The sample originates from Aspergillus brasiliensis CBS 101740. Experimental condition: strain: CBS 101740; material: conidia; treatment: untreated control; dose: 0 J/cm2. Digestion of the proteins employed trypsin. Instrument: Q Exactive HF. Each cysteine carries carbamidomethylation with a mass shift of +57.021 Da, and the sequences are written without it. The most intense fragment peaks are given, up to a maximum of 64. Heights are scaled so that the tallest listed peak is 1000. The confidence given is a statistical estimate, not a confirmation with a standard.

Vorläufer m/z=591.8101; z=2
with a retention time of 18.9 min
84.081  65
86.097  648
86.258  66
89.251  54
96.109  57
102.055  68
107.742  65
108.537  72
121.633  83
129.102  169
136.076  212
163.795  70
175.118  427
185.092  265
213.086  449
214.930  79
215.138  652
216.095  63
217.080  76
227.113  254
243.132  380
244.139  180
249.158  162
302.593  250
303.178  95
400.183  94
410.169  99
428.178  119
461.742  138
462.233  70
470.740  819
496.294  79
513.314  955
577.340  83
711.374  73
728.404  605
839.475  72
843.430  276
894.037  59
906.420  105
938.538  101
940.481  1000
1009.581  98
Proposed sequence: IEPDSQPIQR - 99%
Molecular formula: C50H83N15O18 | Monoisotopic mass: 1181.6041 Da | Cleavages seen: 6 of 9 | Protein match: Uncharacterized protein (ASPBRDRAFT_147034, A0A1L9UST2) | Residues: 106-115 | Neutral mass: 1181.606 Da | Stretches of unproven order: I1-E2, S5-Q6, P7-I8
Assigned peaks:
- 175.118: y1 +R
- 303.178: y2 +Q
- 513.314: y4 +PI
- 728.404: y6 +SQ
- 843.430: y7 +D
- 940.481: y8 +P
- 470.740: y8²⁺
- 243.132: b2 +IE
- 711.374: y6-NH3
- 461.742: y8-H2O²⁺
- 462.233: y8-NH3²⁺
- 215.138: a2
- 185.092: internal PD-CO
- 213.086: internal PD
- 428.178: internal PDSQ
- 86.097: imm L/I
- 102.055: imm E